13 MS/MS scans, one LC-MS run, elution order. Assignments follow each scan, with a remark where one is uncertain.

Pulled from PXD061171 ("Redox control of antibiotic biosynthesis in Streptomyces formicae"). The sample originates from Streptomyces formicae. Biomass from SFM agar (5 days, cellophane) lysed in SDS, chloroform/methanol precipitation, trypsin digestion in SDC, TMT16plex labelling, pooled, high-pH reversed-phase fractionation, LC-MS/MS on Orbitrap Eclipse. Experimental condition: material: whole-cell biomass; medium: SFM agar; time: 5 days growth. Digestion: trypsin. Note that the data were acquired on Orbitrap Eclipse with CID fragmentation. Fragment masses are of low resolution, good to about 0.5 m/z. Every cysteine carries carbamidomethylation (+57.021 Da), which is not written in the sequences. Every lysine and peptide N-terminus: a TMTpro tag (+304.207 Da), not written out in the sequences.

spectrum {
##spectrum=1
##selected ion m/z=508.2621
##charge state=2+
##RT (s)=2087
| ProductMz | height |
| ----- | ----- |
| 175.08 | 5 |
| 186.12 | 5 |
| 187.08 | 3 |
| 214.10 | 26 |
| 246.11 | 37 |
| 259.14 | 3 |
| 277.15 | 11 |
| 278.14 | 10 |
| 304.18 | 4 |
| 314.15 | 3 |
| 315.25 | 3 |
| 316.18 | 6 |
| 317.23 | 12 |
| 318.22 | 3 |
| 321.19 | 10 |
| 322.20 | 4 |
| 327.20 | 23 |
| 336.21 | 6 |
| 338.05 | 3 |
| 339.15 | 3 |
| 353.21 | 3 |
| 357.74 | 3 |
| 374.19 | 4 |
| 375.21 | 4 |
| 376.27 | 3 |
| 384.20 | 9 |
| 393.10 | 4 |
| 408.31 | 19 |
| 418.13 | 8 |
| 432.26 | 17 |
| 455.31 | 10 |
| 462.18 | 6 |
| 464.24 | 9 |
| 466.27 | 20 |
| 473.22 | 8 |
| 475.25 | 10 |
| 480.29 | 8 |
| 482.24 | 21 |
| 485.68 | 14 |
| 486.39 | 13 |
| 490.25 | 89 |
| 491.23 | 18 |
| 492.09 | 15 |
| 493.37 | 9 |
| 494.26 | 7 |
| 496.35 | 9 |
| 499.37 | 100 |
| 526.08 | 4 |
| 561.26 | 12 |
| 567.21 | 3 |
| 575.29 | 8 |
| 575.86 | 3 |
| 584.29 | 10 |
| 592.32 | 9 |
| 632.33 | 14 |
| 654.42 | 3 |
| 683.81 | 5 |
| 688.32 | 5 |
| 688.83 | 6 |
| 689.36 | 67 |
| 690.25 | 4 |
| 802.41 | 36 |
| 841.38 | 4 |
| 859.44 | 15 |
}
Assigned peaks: -
Candidates, best first: no peptide assigned

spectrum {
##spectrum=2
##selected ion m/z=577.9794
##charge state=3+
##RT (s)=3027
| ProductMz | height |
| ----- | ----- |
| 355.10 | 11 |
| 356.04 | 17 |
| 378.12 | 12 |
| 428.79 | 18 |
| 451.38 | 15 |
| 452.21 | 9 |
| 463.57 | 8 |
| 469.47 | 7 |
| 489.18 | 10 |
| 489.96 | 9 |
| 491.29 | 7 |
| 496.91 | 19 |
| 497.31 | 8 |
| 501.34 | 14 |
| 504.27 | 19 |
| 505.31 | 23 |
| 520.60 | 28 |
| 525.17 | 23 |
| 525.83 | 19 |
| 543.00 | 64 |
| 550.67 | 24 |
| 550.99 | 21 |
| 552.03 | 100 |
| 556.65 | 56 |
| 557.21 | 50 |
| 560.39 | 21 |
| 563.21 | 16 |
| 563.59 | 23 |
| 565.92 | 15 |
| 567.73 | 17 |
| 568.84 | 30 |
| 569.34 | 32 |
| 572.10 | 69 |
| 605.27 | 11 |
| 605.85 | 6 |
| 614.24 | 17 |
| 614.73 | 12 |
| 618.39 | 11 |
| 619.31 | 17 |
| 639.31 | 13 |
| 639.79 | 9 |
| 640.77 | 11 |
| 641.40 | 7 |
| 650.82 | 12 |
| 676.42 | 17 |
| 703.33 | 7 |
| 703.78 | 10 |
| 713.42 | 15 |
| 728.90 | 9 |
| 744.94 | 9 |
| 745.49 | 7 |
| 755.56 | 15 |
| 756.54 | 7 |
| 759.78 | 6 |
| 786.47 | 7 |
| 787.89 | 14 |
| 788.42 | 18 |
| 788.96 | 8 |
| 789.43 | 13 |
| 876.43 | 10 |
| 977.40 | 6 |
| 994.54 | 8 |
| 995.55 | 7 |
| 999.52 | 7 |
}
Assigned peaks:
451.38: y1 +K
713.42: y3 +DM[Oxidation]
876.43: y4 +Y
977.40: y5 +T
489.18: y5^2
614.24: y7^2 +LH
505.31: b2 +AE
618.39: b3 +L
755.56: b4 +H
428.79: b5^2 +T
567.73: b7^2 +YD
641.40: b8^2 +M[Oxidation]
572.10: prec-H2O^3
756.54: b4 iso1
Candidates, best first:
  AELHTYDM[Oxidation]K	probable, 85%
  other	unlikely, 15%

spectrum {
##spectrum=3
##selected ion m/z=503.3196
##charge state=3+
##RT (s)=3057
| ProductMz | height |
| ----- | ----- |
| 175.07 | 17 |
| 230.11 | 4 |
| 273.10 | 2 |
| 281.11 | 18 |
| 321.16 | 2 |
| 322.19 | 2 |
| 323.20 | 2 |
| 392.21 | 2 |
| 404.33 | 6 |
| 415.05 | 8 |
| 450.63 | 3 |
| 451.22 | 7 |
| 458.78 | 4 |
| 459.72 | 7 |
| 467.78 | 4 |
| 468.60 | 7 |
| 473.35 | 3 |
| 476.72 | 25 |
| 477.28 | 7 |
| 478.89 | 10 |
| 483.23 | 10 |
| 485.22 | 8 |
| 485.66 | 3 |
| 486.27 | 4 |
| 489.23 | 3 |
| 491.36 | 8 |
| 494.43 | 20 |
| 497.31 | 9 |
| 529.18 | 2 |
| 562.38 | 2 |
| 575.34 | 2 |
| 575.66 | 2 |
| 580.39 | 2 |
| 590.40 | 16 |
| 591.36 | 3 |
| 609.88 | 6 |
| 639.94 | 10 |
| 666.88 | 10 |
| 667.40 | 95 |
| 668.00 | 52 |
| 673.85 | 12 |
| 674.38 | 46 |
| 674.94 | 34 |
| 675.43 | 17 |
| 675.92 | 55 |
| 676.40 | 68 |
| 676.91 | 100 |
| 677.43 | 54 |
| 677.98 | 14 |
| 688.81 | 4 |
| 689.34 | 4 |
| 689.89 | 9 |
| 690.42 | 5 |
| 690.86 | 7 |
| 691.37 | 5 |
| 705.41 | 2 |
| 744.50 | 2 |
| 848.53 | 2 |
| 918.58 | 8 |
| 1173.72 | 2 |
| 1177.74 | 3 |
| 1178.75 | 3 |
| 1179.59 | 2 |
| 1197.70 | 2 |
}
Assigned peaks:
175.07: y1 +R
918.58: y5
459.72: y5^2
392.21: b1 +S
491.36: b2 +V
590.40: b3 +V
609.88: b6^2 +PVK
667.40: b7^2 +D
473.35: b2-H2O
497.31: prec-H2O^3
591.36: b3 iso1
Candidates, best first:
  SVVPVKDR	likely, 70%
  other	unlikely, 30%

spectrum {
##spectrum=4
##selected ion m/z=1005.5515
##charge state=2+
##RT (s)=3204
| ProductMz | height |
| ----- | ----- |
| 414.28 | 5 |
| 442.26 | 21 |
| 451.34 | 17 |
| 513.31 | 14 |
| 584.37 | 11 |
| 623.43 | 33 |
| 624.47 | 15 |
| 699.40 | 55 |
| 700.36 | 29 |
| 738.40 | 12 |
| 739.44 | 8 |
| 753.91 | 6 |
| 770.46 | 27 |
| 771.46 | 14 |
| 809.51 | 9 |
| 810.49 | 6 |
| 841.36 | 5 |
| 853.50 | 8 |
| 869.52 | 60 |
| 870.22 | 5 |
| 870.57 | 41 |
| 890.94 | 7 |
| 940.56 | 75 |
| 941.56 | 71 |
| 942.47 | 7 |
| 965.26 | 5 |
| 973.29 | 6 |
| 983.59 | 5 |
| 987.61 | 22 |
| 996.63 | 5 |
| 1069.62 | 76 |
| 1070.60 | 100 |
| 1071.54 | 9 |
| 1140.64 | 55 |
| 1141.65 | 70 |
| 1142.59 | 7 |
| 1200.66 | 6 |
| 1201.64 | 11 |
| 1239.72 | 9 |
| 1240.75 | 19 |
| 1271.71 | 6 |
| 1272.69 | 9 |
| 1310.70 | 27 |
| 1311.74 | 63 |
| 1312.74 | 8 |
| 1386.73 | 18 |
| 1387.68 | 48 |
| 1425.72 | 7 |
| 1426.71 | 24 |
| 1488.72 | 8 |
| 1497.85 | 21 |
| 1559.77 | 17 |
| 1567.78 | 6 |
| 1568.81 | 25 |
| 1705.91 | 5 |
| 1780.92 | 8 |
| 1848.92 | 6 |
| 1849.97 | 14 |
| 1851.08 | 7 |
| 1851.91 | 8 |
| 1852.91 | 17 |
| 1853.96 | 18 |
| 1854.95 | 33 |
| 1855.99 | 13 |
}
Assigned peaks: -
Candidates, best first: unassigned

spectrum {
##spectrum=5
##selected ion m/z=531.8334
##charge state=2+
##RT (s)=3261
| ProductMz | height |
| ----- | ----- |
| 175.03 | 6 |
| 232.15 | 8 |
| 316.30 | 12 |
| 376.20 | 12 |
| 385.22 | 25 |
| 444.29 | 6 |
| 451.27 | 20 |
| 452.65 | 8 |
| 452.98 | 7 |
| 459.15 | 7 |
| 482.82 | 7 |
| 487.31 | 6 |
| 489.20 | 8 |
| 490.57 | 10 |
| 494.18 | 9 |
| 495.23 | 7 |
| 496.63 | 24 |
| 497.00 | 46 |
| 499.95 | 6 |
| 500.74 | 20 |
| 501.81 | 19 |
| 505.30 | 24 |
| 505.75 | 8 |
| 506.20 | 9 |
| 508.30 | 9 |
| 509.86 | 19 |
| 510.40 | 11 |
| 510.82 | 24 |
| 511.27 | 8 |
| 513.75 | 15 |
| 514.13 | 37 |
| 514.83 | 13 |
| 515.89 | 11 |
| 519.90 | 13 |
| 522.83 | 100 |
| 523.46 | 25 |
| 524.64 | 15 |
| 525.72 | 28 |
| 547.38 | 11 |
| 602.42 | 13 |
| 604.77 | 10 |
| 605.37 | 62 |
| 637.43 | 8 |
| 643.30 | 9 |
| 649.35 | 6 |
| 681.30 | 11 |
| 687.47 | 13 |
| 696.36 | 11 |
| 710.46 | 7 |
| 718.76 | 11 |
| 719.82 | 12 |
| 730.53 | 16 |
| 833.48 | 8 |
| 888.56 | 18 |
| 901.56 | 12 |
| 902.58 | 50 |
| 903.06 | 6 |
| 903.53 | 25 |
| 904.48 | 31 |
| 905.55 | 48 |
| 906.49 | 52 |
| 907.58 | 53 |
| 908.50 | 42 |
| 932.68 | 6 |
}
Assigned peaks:
175.03: y1 +R
687.47: y6
376.20: b1 +A
489.20: b2 +L
602.42: b3 +L
730.53: b4 +Q
888.56: b6 +GT
444.29: y4-NH3
522.83: prec-H2O^2
Candidates, best first:
  ALLQGTR	possible, 45%
  other	possible, 55%

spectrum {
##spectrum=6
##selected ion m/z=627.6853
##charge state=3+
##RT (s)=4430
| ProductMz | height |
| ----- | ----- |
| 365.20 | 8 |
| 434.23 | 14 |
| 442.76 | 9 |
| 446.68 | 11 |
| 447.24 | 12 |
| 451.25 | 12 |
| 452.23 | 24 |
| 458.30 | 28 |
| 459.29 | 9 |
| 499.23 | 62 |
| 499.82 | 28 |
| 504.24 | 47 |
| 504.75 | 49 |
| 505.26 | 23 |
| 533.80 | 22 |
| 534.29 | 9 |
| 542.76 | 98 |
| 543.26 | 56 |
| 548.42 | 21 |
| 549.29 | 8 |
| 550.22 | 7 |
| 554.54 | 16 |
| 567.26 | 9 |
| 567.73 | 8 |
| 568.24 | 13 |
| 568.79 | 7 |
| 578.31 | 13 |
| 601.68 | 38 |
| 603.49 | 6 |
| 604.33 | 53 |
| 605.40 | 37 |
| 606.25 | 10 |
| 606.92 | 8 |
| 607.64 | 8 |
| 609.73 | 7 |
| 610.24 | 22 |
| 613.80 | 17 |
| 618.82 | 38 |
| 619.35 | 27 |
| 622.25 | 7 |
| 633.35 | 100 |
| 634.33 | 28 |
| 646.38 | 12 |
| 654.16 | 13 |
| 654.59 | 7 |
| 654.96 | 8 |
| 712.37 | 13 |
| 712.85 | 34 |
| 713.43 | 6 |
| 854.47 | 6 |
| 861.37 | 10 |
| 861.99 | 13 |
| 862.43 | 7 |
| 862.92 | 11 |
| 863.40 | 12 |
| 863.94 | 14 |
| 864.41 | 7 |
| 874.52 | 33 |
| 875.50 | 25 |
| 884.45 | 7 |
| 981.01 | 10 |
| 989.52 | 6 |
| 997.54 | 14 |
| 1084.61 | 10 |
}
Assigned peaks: -
Candidates, best first: unknown

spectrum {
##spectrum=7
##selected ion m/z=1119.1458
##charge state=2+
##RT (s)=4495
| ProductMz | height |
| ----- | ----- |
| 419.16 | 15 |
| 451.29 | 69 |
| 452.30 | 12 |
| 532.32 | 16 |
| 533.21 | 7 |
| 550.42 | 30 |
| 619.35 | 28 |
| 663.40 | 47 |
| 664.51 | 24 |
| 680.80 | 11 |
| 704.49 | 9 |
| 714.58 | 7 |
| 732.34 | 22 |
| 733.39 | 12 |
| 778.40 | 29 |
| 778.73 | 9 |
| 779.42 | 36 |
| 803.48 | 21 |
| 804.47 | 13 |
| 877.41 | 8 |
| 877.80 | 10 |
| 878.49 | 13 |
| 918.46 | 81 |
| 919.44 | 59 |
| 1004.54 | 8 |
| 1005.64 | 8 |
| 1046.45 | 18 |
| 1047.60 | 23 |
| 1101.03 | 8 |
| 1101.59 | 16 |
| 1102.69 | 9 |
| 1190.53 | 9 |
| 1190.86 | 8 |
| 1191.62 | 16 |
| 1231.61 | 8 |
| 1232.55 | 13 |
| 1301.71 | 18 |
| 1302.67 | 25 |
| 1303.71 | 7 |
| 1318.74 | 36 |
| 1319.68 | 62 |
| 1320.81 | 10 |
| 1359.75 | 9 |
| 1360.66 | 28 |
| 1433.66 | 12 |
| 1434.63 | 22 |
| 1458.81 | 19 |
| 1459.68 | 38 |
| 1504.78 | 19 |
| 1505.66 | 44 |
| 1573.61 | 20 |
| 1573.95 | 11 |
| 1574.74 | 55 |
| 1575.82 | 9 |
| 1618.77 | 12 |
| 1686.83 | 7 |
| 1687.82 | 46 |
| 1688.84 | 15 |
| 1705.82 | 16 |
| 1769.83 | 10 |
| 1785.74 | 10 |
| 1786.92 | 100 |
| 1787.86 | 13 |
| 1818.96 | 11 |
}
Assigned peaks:
451.29: y1 +K
550.42: y2 +V
663.40: y3 +L
778.40: y4 +D
877.41: y5 +V
1190.53: y8 +ANQ
1318.74: y9 +Q
1433.66: y10 +D
1504.78: y11 +A
419.16: b1 +N
532.32: b2 +L
619.35: b3 +S
732.34: b4 +I
803.48: b5 +A
918.46: b6 +D
1046.45: b7 +Q
1231.61: b9 +AN
1359.75: b10 +Q
1458.81: b11 +V
1686.83: b13 +DL
1101.59: y7-H2O
1301.71: y9-NH3
714.58: b4-H2O
704.49: a4
452.30: y1 iso1
533.21: b2 iso1
664.51: y3 iso1
733.39: b4 iso1
804.47: b5 iso1
919.44: b6 iso1
1102.69: y7-H2O iso1
Candidates, best first:
  NLSIADQANQVDLVK via the M+1 peak	probable, 90%

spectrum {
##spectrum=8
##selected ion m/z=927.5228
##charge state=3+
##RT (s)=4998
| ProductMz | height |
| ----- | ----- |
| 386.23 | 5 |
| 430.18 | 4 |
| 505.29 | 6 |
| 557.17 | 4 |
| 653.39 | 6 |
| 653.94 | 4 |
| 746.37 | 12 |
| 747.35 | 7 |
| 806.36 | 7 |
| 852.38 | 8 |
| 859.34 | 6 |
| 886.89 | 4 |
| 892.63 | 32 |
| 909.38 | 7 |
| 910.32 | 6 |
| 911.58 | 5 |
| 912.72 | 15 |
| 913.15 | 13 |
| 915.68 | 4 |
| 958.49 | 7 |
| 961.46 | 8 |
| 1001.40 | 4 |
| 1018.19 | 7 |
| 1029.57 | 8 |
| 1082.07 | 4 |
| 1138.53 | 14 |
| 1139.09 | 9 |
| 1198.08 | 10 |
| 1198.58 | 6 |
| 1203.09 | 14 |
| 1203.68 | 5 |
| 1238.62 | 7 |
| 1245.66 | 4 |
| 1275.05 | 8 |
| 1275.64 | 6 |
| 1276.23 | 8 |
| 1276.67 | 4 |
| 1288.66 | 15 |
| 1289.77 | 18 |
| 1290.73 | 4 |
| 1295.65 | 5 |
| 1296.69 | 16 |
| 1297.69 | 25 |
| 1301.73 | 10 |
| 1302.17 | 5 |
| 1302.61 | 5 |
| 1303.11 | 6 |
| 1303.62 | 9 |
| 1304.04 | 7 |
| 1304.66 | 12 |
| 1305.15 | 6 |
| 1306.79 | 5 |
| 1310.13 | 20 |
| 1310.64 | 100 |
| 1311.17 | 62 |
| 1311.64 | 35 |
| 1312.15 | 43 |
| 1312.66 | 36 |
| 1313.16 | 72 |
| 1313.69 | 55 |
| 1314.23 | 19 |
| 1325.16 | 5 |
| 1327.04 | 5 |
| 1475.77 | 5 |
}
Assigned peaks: -
Candidates, best first: unidentified

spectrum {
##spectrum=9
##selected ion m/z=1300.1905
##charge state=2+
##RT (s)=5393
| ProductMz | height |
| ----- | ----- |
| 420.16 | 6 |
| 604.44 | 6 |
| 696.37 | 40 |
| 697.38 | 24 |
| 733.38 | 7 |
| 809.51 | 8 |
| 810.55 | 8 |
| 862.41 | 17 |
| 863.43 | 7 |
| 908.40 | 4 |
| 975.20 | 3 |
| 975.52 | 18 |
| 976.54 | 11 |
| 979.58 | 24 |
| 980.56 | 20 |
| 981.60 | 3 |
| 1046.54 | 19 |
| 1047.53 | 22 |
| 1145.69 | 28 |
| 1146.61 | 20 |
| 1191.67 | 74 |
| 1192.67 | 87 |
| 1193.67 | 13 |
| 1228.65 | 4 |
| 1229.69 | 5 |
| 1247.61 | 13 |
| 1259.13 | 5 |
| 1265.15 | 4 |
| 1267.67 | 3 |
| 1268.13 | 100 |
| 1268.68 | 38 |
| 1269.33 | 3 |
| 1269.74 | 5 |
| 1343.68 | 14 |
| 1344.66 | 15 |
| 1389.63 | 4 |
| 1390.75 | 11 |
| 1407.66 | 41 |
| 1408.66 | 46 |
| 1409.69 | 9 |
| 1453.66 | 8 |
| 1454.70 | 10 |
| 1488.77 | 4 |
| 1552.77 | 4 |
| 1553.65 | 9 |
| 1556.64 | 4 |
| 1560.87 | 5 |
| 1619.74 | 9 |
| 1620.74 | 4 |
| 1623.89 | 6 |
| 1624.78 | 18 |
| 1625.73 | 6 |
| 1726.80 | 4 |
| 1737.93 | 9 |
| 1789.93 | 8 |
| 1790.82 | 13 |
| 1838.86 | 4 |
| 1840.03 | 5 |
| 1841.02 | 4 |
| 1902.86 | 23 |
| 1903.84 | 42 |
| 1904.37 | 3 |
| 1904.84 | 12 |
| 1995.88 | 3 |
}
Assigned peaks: -
Candidates, best first: no peptide assigned

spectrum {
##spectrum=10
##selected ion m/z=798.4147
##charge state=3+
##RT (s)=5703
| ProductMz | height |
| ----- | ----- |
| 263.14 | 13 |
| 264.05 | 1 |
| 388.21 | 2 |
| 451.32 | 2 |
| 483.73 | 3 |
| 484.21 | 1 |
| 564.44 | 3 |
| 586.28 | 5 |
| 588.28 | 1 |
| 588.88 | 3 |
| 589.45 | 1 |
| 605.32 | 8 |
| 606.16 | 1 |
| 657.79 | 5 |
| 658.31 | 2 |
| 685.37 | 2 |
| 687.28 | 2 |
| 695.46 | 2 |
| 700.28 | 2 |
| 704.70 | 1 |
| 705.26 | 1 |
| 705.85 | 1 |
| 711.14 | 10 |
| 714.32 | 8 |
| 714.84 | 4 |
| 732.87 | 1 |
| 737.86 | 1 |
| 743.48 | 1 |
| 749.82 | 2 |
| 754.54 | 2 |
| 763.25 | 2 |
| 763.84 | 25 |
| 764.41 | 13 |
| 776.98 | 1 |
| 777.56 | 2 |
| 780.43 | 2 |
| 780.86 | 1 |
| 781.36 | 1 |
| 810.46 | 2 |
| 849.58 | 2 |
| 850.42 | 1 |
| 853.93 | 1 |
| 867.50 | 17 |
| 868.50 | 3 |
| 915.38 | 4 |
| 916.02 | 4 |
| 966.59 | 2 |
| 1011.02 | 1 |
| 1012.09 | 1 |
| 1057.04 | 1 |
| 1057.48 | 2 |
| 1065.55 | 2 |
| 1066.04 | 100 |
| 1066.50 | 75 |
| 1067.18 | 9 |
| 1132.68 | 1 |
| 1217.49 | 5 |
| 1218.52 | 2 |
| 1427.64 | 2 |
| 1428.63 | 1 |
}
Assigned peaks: -
Candidates, best first: no confident match

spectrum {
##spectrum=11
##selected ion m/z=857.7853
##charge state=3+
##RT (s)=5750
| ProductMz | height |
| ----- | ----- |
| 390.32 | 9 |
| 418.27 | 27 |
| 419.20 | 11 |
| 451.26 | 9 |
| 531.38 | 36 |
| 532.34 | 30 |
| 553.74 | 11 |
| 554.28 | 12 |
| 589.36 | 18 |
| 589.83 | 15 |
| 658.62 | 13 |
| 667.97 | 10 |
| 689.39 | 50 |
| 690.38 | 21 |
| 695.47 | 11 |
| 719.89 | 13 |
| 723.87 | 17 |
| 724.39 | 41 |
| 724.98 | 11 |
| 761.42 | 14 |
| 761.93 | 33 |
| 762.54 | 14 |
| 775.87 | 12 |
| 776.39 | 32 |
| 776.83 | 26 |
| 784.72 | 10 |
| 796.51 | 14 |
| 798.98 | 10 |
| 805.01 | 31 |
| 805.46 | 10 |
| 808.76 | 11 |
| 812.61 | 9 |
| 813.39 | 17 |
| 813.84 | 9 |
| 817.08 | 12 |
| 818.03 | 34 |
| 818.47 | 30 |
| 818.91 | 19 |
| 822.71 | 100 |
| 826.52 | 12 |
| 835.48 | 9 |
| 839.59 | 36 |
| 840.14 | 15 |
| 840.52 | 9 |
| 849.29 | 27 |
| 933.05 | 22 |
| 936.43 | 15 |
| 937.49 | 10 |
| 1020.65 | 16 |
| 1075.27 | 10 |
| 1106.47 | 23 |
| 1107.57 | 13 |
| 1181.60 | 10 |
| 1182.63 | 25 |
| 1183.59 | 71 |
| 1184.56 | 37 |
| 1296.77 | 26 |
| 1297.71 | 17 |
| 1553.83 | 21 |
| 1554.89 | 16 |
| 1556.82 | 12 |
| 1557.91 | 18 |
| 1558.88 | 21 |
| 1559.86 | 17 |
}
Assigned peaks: -
Candidates, best first: no reliable match

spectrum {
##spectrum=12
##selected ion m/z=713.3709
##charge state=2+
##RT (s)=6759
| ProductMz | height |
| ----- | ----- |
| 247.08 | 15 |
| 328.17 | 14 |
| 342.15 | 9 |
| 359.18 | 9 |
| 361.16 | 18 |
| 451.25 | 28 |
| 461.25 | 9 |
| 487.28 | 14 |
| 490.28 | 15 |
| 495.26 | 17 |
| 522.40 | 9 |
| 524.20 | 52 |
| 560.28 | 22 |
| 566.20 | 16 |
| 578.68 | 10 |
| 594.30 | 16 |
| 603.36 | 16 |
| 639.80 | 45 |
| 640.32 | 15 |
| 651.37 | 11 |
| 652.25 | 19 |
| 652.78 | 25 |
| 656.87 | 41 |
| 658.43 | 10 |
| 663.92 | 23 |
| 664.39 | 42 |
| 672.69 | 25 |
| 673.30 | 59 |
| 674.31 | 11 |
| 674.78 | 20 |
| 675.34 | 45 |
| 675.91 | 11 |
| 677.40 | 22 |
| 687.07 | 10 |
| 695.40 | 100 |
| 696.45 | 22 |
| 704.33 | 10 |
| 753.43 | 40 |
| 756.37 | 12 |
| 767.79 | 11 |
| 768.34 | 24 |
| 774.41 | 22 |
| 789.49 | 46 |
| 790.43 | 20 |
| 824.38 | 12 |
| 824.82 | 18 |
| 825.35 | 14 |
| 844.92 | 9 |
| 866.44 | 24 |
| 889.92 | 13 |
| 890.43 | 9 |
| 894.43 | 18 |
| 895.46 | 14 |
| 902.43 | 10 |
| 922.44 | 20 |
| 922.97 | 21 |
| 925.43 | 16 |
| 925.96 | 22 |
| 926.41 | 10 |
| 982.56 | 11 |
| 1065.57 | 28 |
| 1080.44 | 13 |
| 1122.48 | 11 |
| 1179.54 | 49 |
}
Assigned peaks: -
Candidates, best first: none found

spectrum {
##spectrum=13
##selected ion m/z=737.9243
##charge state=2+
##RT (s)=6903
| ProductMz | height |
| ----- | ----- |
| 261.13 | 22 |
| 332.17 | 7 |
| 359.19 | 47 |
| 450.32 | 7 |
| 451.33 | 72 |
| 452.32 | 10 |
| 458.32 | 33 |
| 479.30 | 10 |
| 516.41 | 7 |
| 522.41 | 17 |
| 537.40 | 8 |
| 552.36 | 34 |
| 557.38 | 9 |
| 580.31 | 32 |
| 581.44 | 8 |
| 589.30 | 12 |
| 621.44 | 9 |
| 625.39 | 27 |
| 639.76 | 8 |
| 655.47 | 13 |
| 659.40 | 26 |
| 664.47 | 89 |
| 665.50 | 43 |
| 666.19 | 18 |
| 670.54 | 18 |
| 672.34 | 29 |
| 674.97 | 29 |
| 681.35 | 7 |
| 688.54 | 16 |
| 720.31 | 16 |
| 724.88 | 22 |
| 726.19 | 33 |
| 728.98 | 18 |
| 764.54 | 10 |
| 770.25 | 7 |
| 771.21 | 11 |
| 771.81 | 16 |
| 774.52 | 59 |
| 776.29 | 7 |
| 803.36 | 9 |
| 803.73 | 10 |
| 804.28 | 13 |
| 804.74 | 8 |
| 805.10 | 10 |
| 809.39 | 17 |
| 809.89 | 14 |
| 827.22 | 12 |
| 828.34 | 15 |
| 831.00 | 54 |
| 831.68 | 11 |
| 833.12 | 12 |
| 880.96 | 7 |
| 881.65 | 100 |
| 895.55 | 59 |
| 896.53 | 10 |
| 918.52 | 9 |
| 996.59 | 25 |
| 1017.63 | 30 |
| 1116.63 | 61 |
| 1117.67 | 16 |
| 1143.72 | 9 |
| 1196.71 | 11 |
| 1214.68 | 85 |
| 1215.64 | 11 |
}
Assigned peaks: -
Candidates, best first: no confident match